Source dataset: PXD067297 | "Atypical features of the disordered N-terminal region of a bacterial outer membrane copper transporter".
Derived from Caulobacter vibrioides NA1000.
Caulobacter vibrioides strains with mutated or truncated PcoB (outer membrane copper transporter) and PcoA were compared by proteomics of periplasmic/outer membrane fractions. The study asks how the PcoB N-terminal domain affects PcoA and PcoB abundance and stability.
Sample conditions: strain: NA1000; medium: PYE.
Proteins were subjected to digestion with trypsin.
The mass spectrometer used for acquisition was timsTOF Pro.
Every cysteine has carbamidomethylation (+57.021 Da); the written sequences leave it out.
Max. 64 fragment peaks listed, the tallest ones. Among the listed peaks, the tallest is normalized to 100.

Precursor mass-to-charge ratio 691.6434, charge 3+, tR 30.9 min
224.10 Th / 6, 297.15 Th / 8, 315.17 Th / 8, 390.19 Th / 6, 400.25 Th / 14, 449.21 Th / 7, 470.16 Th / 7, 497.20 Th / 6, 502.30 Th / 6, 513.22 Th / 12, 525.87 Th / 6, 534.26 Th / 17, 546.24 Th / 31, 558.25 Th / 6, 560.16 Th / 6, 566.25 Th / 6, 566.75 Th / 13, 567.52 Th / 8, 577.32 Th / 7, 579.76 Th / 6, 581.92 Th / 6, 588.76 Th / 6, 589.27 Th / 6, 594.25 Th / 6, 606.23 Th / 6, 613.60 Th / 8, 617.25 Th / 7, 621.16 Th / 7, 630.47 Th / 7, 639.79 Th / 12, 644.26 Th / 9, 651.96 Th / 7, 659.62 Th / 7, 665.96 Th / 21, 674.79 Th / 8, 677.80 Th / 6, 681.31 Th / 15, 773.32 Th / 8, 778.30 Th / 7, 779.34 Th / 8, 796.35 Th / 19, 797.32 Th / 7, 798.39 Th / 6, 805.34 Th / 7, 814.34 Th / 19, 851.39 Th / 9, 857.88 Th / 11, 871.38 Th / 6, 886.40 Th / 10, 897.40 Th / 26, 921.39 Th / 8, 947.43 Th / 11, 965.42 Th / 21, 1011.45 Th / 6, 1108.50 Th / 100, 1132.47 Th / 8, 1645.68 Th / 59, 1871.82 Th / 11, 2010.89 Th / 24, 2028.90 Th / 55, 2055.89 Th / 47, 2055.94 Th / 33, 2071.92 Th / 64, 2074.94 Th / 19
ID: VTNIGGDGLNPNTDFSQGSR + an aluminium ion in place of three protons (+23.958 Da) (site open)
Chance of being right: 40%
Ions assigned:
224.10 Th / 6 n/a, 297.15 Th / 8 b3-H2O, 315.17 Th / 8 b3, 390.19 Th / 6 n/a, 400.25 Th / 14 n/a, 449.21 Th / 7 y8++, 470.16 Th / 7 n/a, 497.20 Th / 6 n/a, 502.30 Th / 6 n/a, 513.22 Th / 12 n/a, 525.87 Th / 6 n/a, 534.26 Th / 17 y5, 546.24 Th / 31 y10-NH3++, 558.25 Th / 6 n/a, 560.16 Th / 6 n/a, 566.25 Th / 6 n/a, 566.75 Th / 13 n/a, 567.52 Th / 8 n/a, 577.32 Th / 7 n/a, 579.76 Th / 6 n/a, 581.92 Th / 6 n/a, 588.76 Th / 6 n/a, 589.27 Th / 6 n/a, 594.25 Th / 6 n/a, 606.23 Th / 6 n/a, 613.60 Th / 8 n/a, 617.25 Th / 7 n/a, 621.16 Th / 7 n/a, 630.47 Th / 7 n/a, 639.79 Th / 12 n/a, 644.26 Th / 9 n/a, 651.96 Th / 7 n/a, 659.62 Th / 7 n/a, 665.96 Th / 21 n/a, 674.79 Th / 8 n/a, 677.80 Th / 6 n/a, 681.31 Th / 15 n/a, 773.32 Th / 8 n/a, 778.30 Th / 7 n/a, 779.34 Th / 8 y7-NH3, 796.35 Th / 19 y7, 797.32 Th / 7 n/a, 798.39 Th / 6 n/a, 805.34 Th / 7 n/a, 814.34 Th / 19 y16-H2O++, 851.39 Th / 9 b9, 857.88 Th / 11 n/a, 871.38 Th / 6 n/a, 886.40 Th / 10 n/a, 897.40 Th / 26 y8, 921.39 Th / 8 n/a, 947.43 Th / 11 b10-H2O, 965.42 Th / 21 b10, 1011.45 Th / 6 y9, 1108.50 Th / 100 y10, 1132.47 Th / 8 n/a, 1645.68 Th / 59 y16, 1871.82 Th / 11 n/a, 2010.89 Th / 24 n/a, 2028.90 Th / 55 n/a, 2055.89 Th / 47 n/a, 2055.94 Th / 33 n/a, 2071.92 Th / 64 n/a, 2074.94 Th / 19 n/a